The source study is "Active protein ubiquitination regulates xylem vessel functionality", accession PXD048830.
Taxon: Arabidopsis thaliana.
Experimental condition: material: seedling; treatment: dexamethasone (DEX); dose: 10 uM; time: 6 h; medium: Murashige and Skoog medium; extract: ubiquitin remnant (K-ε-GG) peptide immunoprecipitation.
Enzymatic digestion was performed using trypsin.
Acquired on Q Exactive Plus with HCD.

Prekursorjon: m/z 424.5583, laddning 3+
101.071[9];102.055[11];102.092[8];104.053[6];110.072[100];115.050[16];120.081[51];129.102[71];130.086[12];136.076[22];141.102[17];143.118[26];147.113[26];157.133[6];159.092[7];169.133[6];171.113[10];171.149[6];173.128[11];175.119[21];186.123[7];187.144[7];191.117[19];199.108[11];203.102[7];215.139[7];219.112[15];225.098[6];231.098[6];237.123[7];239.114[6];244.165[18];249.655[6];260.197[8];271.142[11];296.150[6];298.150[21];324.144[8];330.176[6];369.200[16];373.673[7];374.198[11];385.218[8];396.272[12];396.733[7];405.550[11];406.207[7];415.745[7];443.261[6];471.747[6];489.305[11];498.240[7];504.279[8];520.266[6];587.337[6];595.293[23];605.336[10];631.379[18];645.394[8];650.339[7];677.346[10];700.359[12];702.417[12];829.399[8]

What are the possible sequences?
- SK[+114.0429]IESDLHTK (confidence 99%)

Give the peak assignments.
mz,ion
147.113,y(1)
385.218,y(3)
249.655,y(4)(2+)
700.359,y(6)
829.399,y(7)
471.747,y(8)(2+)
330.176,b(2)
443.261,b(3)
129.102,y(1)-H2O
130.086,y(1)-NH3
102.055,Imm-E
110.072,Imm-H

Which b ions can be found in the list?
b2 and b3.

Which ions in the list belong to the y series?
y1, y3, y4, y6, y7 and y8.